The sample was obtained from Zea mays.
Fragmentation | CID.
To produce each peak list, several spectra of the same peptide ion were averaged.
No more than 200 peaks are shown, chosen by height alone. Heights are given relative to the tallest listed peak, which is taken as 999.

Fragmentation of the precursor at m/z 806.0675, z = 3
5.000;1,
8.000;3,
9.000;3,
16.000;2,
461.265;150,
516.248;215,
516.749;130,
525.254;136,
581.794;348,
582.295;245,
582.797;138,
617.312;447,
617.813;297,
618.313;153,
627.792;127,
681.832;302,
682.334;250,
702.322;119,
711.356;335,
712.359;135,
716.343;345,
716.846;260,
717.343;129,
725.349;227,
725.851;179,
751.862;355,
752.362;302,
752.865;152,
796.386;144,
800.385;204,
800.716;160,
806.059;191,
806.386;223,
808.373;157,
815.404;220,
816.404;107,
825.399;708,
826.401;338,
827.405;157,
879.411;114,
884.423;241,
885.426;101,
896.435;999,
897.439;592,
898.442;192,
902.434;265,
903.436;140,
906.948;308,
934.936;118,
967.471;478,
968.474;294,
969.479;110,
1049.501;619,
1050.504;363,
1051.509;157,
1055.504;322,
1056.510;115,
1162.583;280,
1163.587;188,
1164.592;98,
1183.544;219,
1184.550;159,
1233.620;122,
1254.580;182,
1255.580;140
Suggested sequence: KLTDDEISFIAESAANYSNLSK (99%)
Modifications: none; Elemental formula: C105H166N26O39; Share of listed intensity explained: 95%; Order taken from the database: K1-E6, N19-K22
Fragment annotation:
* 461.265 = y4
* 516.248 = b9-H2O++
* 516.749 = b9-H2O++ M+1
* 525.254 = b9++
* 581.794 = b10++
* 582.295 = b10++ M+1
* 582.797 = b10++ M+2
* 617.312 = b11++
* 617.813 = b11++ M+1
* 618.313 = b11++ M+2
* 627.792 = y12++
* 681.832 = b12++
* 682.334 = b12++ M+1
* 702.322 = b6
* 711.356 = y6
* 712.359 = y6 M+1
* 716.343 = b13-H2O++
* 716.846 = b13-H2O++ M+1
* 717.343 = b13-H2O++ M+2
* 725.349 = b13++
* 725.851 = b13++ M+1
* 751.862 = b14-H2O++
* 752.362 = b14-H2O++ M+1
* 752.865 = b14-H2O++ M+2
* 796.386 = b15++
* 800.385 = parent-NH3+++
* 800.716 = parent-NH3+++ M+1
* 806.059 = parent+++
* 806.386 = parent+++ M+1
* 808.373 = y7-NH3
* 815.404 = b7
* 816.404 = b7 M+1
* 825.399 = y7
* 826.401 = y7 M+1
* 827.405 = y7 M+2
* 879.411 = y8-NH3
* 884.423 = b8-H2O
* 885.426 = b8-H2O M+1
* 896.435 = y8
* 897.439 = y8 M+1
* 898.442 = y8 M+2
* 902.434 = b8
* 903.436 = b8 M+1
* 934.936 = b17++
* 967.471 = y9
* 968.474 = y9 M+1
* 969.479 = y9 M+2
* 1049.501 = b9
* 1050.504 = b9 M+1
* 1051.509 = b9 M+2
* 1162.583 = b10
* 1163.587 = b10 M+1
* 1164.592 = b10 M+2
* 1183.544 = y11
* 1184.550 = y11 M+1
* 1233.620 = b11
* 1254.580 = y12
* 1255.580 = y12 M+1